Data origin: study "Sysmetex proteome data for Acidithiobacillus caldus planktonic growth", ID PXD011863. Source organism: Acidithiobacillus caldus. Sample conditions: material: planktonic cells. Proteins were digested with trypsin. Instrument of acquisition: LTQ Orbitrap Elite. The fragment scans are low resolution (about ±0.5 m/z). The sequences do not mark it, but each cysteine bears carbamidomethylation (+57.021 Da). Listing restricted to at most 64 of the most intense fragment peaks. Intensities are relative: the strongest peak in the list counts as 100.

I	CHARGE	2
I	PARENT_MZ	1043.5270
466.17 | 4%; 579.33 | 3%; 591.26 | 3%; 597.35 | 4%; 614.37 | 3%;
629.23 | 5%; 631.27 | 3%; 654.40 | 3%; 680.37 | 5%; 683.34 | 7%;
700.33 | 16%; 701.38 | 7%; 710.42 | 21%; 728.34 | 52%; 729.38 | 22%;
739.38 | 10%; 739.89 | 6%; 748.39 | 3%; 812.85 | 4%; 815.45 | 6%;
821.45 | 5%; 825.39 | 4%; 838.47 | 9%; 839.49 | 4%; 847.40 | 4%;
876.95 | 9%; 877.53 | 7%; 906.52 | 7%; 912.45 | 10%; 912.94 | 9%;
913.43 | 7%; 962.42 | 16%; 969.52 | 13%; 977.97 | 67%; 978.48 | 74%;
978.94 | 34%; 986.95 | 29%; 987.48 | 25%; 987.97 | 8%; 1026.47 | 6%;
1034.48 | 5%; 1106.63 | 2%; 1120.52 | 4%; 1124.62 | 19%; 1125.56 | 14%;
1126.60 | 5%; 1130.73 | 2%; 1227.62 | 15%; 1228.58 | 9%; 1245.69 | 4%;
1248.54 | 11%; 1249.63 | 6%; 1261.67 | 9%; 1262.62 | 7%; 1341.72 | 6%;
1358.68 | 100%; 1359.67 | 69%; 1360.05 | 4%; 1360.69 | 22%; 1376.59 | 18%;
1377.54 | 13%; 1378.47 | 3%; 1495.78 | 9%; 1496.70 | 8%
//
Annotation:
710.42: y6+
838.47: y7+
1124.62: y10+
1261.67: y11+
631.27: y11++
1358.68: y12+
1495.78: y13+
748.39: y13++
812.85: y14++
876.95: y16++
912.45: y17++
591.26: b6+
728.34: b7+
825.39: b8+
962.42: b9+
1120.52: b11+
1248.54: b12+
1376.59: b13+
978.48: b18++
821.45: y7-NH3+
1106.63: y10-H2O+
1341.72: y12-NH3+
739.38: y13-H2O++
700.33: a7+
1034.48: precursor-H2O++
729.38: b7+ iso1
839.49: y7+ iso1
1125.56: y10+ iso1
1249.63: b12+ iso1
1262.62: y11+ iso1
1359.67: y12+ iso1
1377.54: b13+ iso1
1496.70: y13+ iso1
Leading candidate: VYAGAEHPHSAQQPRPLDI (prob. 0.99)
Modified residues: none; Molecular formula: C92H140N28O28; Calculated monoisotopic mass: 2085.0392 Da; Error: +0.1 ppm; Matched intensity: 63%; Backbone bonds with an ion: 11 of 18; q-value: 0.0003; Organism: Acidithiobacillus caldus